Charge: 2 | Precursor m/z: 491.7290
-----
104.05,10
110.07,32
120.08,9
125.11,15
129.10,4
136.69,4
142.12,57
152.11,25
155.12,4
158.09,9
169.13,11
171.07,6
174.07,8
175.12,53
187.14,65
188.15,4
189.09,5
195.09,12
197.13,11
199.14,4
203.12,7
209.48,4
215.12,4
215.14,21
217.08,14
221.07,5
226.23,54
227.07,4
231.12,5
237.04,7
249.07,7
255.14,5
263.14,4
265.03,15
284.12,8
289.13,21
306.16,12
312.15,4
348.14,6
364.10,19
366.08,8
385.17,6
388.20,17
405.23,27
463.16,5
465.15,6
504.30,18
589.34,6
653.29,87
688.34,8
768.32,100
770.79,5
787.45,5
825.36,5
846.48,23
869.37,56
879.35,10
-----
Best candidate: LTDC[+45.9877]VVMR
Estimated confidence: 99%
Competing matches: -
Formula: C39H71N11O12S3
Theoretical neutral mass: 981.4446 Da
Error: -1.2 ppm
Bond coverage: 7 of 7
Neutral mass: 981.443 Da
Order not shown by the fragments: none
Peak identities: 104.05: immonium M, 158.09: y1-NH3, 175.12: y1, 187.14: a2, 188.15: a2 13C, 189.09: int(TD-CO), 197.13: b2-H2O, 199.14: int(VV), 203.12: int(VM-CO), 215.14: b2, 217.08: int(TD), 221.07: int(C[+45.9877]V-CO), 231.12: int(VM), 237.04: int(DC[+45.9877]-CO), 249.07: int(C[+45.9877]V), 265.03: int(DC[+45.9877]), 289.13: y2-NH3, 306.16: y2, 312.15: b3-H2O, 348.14: int(C[+45.9877]VV), 364.10: int(DC[+45.9877]V), 366.08: int(TDC[+45.9877]), 388.20: y3-NH3, 405.23: y3, 463.16: int(DC[+45.9877]VV), 504.30: y4, 653.29: y5, 768.32: y6, 869.37: y7

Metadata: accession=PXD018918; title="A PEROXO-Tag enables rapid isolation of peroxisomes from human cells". The sample was prepared from Homo sapiens. Recorded for this sample: strain: HEK293T; material: whole-cell lysate; extract: none (whole-cell digest); pool: Control-PEROXO and HA-PEROXO cells combined, high pH fractionated. The protease used was trypsin. MS instrument: Q Exactive HF-X.